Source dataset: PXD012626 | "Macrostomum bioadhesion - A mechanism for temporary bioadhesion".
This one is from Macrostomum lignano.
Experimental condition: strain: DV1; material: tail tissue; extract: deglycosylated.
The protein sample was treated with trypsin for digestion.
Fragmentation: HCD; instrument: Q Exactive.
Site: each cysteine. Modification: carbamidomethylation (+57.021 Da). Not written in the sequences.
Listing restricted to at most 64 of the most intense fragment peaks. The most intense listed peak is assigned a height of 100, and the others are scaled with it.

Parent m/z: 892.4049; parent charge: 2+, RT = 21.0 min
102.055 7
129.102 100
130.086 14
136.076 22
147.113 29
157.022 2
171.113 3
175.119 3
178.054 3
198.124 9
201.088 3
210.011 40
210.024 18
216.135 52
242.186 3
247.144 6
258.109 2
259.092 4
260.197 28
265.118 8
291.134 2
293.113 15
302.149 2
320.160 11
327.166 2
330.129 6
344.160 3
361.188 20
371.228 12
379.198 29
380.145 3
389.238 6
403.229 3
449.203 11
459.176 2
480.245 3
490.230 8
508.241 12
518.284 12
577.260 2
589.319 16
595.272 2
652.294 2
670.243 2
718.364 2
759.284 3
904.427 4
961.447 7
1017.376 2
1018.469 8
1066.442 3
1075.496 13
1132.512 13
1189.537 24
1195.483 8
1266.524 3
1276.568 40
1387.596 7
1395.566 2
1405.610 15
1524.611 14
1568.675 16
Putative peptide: SKYESGGGGGGEEAEEIK (confident)
Elemental formula: C73H114N20O32 | Calculated mass: 1782.7908 Da | Intensity explained: 84% | Cleavages seen: 15 of 17 | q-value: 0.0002 | Order not shown by the fragments: S1-K2, G11-E12
Interpreted peaks: E immonium 102.055; y1-H2O 129.102; y1-NH3 130.086; Y immonium 136.076; y1 147.113; b2-H2O 198.124; int EA 201.088; b2 216.135; y2-H2O 242.186; int EE 259.092; y2 260.197; int YE-CO 265.118; int YE 293.113; int EEA 330.129; b3-H2O 361.188; y3-H2O 371.228; b3 379.198; int YES 380.145; y3 389.238; int EEAE 459.176; a4 480.245; b4-H2O 490.230; b4 508.241; y4 518.284; b5-H2O 577.260; y5 589.319; b5 595.272; b6 652.294; y6 718.364; y8 904.427; y9 961.447; y10 1018.469; b12 1066.442; y11 1075.496; y12 1132.512; y13 1189.537; b13 1195.483; b14 1266.524; y14 1276.568; y15-H2O 1387.596; b15 1395.566; y15 1405.610; b16 1524.611; y16 1568.675